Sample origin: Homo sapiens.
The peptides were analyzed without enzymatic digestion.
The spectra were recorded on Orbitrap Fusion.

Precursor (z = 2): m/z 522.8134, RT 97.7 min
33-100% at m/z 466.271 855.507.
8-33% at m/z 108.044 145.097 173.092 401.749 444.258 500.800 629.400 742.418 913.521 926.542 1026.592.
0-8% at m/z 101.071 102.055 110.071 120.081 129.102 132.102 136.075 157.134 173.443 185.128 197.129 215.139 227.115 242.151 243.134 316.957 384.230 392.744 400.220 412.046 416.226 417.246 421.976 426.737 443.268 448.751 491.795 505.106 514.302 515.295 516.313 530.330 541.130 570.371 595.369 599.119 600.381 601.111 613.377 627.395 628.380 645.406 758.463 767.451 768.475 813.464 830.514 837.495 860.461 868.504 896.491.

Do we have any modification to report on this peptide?
Nope.

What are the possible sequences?
TASRVIREL
Confidence in the match: 0.99

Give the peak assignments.
855.507  y7-NH3
629.400  y5
145.097  a2
173.092  b2
913.521  b8
926.542  y8-NH3
767.451  b7-NH3
530.330  y4
392.744  b7 2+
243.134  y2-H2O
896.491  b8-NH3
628.380  b6
132.102  y1
768.475  y6-NH3
417.246  y3
400.220  y3-NH3
515.295  b5
416.226  b4
600.381  a6
102.055  imm. E
514.302  prec-NH3 2+
448.751  b8-NH3 2+
384.230  b7-NH3 2+

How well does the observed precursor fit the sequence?
The expected m/z is 522.8116, making the error +3.4 ppm.

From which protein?
Transmembrane protein 131 (TMEM131, Q92545), residues 1073 to 1081.